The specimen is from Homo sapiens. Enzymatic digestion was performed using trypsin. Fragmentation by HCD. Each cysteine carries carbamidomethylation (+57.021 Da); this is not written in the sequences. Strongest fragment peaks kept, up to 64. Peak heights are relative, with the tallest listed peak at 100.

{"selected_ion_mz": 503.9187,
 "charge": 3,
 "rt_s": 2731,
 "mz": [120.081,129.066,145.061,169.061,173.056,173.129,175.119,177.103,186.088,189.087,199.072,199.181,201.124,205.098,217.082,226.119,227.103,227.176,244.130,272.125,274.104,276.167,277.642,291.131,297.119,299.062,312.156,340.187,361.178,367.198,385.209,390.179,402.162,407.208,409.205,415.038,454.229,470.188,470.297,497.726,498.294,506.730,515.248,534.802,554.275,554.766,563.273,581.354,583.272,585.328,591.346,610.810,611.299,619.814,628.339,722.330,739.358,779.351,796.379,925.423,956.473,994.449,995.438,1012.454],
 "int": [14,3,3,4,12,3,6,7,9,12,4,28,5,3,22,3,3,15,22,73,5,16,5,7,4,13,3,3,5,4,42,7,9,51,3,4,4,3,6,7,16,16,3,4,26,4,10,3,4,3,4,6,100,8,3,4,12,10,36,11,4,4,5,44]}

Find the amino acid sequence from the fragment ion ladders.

The precursor sits at m/z 503.9187 with charge 3+, so the neutral mass is 1508.734 Da.

y series, read from the C-terminus, beginning at water plus a proton (19.018):
y1 175.119: +156.101 = R
y2 276.167: +101.048 = T
y3 407.208: +131.041 = M
y4 554.275: +147.067 = F
y5 611.299: +57.024 = G
y6 739.358: +128.059 = Q
y7 796.379: +57.021 = G
y8 925.423: +129.044 = E
y9 1012.454: +87.031 = S
MH+ minus the last y ion: 497.29 = a stretch that the mass alone does not identify

b ions read from the N-terminal end; the starting point is a proton (1.007):
b2 173.056: +172.049 = a gap, perhaps D + G
b3 272.125: +99.069 = V
b4 385.209: +113.084 = L/I
b5 498.294: +113.085 = L/I
b6 585.328: +87.034 = S
b 956.473: +371.145 = a stretch that the mass alone does not identify

Result: [gap 172.049]VLLSEGQGFMTR, incomplete where a mass is shown. L stands for leucine or isoleucine, which have the same mass.

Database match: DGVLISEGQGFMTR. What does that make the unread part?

DG weighs 172.048, for the gap of 172.049.
Total: 1508.729 Da calculated, 1508.734 Da from the precursor.

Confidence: almost certain
Ion assignments:
- y1, 175.119
- y2, 276.167
- y3, 407.208
- y4, 554.275
- y4^2, 277.642
- y5, 611.299
- y6, 739.358
- y7, 796.379
- y8, 925.423
- y9, 1012.454
- y9^2, 506.730
- y10^2, 563.273
- y11^2, 619.814
- b2, 173.056
- b3, 272.125
- b4, 385.209
- b5, 498.294
- b6, 585.328
- b10, 956.473
- y3-NH3, 390.179
- y6-NH3, 722.330
- y6-H2O^2, 361.178
- y7-NH3, 779.351
- y9-H2O, 994.449
- y9-H2O^2, 497.726
- y11-H2O^2, 610.810
- b4-H2O, 367.198
- a2, 145.061
- a3, 244.130
- a5, 470.297
- int. IS-CO, 173.129
- int. GF-CO, 177.103
- int. GQ, 186.088
- int. SE-CO, 189.087
- int. SE-H2O, 199.072
- int. LI-CO, 199.181
- int. IS, 201.124
- int. GF, 205.098
- int. SE, 217.082
- int. LI, 227.176
- int. SEG, 274.104
- int. SEGQ, 402.162
- imm. F, 120.081